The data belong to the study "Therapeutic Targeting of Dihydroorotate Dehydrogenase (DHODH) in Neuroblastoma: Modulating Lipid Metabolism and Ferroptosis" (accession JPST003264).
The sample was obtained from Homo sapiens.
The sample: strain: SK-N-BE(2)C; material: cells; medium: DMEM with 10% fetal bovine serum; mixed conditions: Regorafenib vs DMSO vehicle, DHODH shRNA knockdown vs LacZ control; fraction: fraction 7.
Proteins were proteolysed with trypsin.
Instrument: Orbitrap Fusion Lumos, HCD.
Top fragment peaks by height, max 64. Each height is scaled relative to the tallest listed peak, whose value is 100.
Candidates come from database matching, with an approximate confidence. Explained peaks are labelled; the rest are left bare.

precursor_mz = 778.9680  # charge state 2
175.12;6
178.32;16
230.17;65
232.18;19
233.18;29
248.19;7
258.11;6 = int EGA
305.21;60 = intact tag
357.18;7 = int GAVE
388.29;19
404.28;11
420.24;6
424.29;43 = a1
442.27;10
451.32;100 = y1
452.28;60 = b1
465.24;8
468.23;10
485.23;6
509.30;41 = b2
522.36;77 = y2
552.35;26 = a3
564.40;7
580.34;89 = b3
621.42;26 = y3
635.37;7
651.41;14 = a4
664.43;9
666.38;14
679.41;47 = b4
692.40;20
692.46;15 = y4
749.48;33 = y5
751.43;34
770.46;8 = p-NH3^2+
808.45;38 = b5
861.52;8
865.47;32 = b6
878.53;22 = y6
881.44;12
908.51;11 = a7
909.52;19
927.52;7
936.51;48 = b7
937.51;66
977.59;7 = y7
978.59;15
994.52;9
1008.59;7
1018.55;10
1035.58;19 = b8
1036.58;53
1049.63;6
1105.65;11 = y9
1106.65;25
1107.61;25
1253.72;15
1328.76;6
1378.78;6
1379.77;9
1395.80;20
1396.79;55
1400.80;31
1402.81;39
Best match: (+304.21)-FGAVEGAVAK(+304.21), confident
Elemental formula: C59[13C]14H119N13[15N]4O19 | Calculated mass: 1555.9219 Da | Error: -0.3 ppm | Explained intensity: 53% | Cleavages seen: 9 of 9 | Protein's organism: Homo sapiens